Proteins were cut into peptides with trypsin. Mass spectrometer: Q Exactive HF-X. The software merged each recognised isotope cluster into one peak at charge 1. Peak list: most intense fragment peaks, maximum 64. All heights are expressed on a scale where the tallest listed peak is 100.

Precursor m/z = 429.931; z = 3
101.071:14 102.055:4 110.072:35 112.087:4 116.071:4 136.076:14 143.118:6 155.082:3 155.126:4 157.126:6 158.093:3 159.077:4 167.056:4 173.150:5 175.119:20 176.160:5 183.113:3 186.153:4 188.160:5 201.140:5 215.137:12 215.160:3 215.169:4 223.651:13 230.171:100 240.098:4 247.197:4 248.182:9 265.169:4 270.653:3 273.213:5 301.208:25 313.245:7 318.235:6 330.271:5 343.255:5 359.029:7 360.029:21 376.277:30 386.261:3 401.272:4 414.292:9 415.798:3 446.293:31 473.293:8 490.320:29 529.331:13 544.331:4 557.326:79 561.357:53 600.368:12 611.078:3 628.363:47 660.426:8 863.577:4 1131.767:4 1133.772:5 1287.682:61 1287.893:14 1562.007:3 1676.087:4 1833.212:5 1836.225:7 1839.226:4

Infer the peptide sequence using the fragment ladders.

For the precursor at m/z 429.931 in charge state 3+, the neutral mass is 1286.771 Da.

y ions in order from the C-terminus, measured from water plus a proton (19.018):
y1 376.277: +357.259 = K(+229.16)
y2 490.320: +114.043 = N
y3 561.357: +71.037 = A
y4 660.426: +99.069 = V
Subtract the last y ion from the whole peptide (MH+): 627.35 = a gap, left open

b ladder, starting at 1.007 for a proton, read from the N-terminus:
b1 301.208: +300.201 = A with the terminal +229.16
b3 557.326: +256.118 = maybe Q + Q
b4 628.363: +71.037 = A

Reading, N- to C-terminus: [+229.1629]-A[256.118 Da]AVANK[+229.1629] (unresolved stretches are given as masses).

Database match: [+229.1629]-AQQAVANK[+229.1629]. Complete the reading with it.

- QQ: calculated 256.117, observed 256.118
Its calculated mass is 1286.771 Da, and the precursor gives 1286.771.

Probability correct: 99%
Marked peaks: Imm-Q 101.071, cleaved tag 230.171, a1 273.213, b1 301.208, y1 376.277, a2 401.272, y2-NH3 473.293, y2 490.320, a3 529.331, y3-NH3 544.331, b3 557.326, y3 561.357, a4 600.368, b4 628.363, y4 660.426